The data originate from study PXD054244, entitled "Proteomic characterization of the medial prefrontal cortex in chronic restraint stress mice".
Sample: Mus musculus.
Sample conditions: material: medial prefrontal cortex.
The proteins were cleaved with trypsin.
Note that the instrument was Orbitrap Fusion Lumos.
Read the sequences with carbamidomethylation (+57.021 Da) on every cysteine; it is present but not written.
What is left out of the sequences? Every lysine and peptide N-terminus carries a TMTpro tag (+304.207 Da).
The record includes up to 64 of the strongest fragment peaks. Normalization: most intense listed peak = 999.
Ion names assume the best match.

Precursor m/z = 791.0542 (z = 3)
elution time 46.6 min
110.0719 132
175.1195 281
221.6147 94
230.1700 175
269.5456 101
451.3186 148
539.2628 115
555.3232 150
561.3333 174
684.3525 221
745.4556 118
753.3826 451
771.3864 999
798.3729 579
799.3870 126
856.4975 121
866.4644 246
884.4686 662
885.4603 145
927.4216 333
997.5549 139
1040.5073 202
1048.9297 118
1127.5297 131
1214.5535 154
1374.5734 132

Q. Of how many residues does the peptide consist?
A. Residue count: 18.

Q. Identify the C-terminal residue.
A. The residue is arginine (R).

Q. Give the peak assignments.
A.
mz,ion
175.1195,y1 +R
539.2628,y4 +YSN
798.3729,y7 +SAT
927.4216,y8 +E
1040.5073,y9 +L
1127.5297,y10 +S
1214.5535,y11 +S
1374.5734,y12 +C
684.3525,b3 +YSE
771.3864,b4 +S
884.4686,b5 +L
997.5549,b6 +L
753.3826,b4-H2O
866.4644,b5-H2O

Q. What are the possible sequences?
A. YSESLLCSSLESATYSNR
Probability: 99%

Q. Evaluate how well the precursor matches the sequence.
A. With a calculated m/z of 791.0517, the error comes to +3.1 ppm.

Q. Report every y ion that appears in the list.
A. y1, y4, y7, y8, y9, y10, y11 and y12.

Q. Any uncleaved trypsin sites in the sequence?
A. None present.